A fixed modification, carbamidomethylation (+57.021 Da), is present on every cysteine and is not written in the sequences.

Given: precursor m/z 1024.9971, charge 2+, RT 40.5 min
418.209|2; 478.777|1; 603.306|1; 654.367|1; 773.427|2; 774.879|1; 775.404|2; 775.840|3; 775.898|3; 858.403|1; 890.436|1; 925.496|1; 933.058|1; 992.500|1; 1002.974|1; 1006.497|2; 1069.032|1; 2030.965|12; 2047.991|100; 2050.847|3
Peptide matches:
* QMLGEEMKVIASELGEER, uncertain, 60%
* other, uncertain, 40%
Measured neutral mass: 2047.980 Da
Labelled peaks: 603.306 y5 | 890.436 y8

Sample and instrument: Organisms in this study: Saccharomyces cerevisiae and Escherichia coli str. K-12 substr. W3110. The study develops a workflow to enrich newly synthesised proteins labelled by BONCAT (azidohomoalanine) using click chemistry and streptavidin affinity capture for metaproteomics. It was tested on a mixture of AHA-labelled E. coli shifted from glucose to lactose and unlabelled yeast. It was then applied to a laboratory biogas reactor community shifted from glucose to ethanol. The sample: extract: newly synthesised protein eluate (amino acid-blocked streptavidin beads). enzyme=trypsin. What were the spectra measured on? Bruker Daltonics timsTOF series.